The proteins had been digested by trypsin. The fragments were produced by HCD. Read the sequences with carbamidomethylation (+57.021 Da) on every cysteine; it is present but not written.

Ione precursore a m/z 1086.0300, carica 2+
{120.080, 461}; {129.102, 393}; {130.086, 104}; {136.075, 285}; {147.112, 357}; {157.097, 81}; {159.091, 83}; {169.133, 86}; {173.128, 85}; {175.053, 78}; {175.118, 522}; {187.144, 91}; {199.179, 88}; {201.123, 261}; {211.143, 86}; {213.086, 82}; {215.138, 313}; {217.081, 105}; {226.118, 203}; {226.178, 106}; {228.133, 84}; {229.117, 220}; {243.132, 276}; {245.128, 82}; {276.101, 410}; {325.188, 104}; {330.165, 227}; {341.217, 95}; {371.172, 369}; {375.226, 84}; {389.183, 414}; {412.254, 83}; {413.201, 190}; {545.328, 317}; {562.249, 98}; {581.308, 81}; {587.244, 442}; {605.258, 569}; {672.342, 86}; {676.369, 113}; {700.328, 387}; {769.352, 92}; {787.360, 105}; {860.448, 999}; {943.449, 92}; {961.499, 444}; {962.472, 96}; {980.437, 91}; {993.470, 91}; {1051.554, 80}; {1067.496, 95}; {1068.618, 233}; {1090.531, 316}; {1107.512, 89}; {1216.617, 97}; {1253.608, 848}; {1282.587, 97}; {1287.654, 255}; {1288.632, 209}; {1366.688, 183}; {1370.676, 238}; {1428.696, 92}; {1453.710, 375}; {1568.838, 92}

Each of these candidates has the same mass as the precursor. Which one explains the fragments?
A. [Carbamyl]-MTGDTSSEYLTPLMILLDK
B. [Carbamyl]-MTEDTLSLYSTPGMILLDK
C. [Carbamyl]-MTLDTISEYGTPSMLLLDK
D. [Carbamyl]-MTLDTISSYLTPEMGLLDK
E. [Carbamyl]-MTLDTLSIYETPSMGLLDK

The answer is E.

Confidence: 99%
Fragment annotation: 129.102 = y1-H2O, 130.086 = y1-NH3, 136.075 = imm. Y, 147.112 = y1, 173.128 = internal LS-CO, 175.053 = b1, 187.144 = internal TL-CO, 201.123 = internal LS, 215.138 = internal TL, 217.081 = internal DT, 229.117 = internal LD, 276.101 = b2, 330.165 = internal TLD, 371.172 = b3-H2O, 375.226 = y3, 389.183 = b3, 545.328 = y5, 587.244 = b5-H2O, 605.258 = b5, 676.369 = y6, 700.328 = b6-H2O, 787.360 = b7-H2O, 860.448 = y8, 961.499 = y9, 1090.531 = y10, 1253.608 = y11, 1366.688 = y12, 1453.710 = y13